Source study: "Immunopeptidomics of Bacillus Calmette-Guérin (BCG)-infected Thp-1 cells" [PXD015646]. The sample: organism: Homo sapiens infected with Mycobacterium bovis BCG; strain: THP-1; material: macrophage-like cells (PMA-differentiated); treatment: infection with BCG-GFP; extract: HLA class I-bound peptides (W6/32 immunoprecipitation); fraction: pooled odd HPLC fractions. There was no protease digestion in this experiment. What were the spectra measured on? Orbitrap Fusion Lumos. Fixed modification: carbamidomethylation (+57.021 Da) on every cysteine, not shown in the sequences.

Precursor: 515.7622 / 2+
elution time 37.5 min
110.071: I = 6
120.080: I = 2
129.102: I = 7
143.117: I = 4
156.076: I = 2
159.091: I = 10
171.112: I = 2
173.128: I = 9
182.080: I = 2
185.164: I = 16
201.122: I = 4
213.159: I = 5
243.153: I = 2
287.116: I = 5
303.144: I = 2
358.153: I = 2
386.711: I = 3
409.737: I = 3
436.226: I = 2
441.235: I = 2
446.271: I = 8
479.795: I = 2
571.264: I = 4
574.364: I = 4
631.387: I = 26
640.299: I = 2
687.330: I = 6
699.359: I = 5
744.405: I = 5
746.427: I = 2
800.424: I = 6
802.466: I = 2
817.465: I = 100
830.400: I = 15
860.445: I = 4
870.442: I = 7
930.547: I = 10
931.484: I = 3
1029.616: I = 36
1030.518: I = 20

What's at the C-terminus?
Methionine, symbol M.

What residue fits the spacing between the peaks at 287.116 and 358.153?
The interval measures 71.037 and matches alanine (A), residue mass 71.037.

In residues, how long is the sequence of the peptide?
Residues: 9.

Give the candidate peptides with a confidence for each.
SLMKNVAHM (99%)

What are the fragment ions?
immonium H 110.071
a2 173.128
b2 201.122
y2 287.116
y3 358.153
b8^2 441.235
y5 571.264
y6 699.359
b7 744.405
y7 830.400
prec 1030.518
Looks chimeric with: VIWGKVTRA, 2+, precursor 515.31. Ions: b2 213.159, y4 446.271, y5 574.364, y6 631.387, y7 817.465, y8 930.547